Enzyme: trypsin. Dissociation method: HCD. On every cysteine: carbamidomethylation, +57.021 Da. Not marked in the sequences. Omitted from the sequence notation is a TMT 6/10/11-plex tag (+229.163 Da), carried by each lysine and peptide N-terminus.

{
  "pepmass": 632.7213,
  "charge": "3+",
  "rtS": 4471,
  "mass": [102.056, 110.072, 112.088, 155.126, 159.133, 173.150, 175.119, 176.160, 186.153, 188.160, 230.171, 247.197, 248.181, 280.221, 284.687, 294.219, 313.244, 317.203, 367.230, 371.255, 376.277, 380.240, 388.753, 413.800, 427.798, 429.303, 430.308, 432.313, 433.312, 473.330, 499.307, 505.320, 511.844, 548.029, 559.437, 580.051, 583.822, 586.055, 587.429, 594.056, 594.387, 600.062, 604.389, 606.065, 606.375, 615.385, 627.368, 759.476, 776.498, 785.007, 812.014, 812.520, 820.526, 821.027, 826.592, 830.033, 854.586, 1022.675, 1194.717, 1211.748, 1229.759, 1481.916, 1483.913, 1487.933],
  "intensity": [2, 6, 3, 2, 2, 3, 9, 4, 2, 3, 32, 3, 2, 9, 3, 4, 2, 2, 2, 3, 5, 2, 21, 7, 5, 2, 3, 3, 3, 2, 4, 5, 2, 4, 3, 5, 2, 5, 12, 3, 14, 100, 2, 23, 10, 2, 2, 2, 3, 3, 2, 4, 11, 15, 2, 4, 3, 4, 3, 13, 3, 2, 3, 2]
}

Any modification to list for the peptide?
Yes - phosphorylation on S6.

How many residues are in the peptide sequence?
10 residues.

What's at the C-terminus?
It is arginine (R).

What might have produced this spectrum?
KPGIVS[Phospho]PFKR, 99%

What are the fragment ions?
112.088 (R-NH3 immonium); 175.119 (y1); 230.171 (tag ion); 294.219 (b1^2); 371.255 (b3^2); 380.240 (y4-NH3^2); 388.753 (y4^2); 427.798 (b4^2); 511.844 (b6-H3PO4^2); 559.437 (a1); 587.429 (b1); 600.062 (p-H3PO4^3); 606.375 (y9-H3PO4^2); 759.476 (y4-NH3); 776.498 (y4); 826.592 (a4); 854.586 (b4); 1022.675 (b6-H3PO4); 1211.748 (y9-H3PO4)

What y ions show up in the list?
y1 and y4.

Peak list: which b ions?
b1, b3 and b4.

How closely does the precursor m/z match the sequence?
Taking 632.7195 as the calculated m/z, the error equals +2.9 ppm.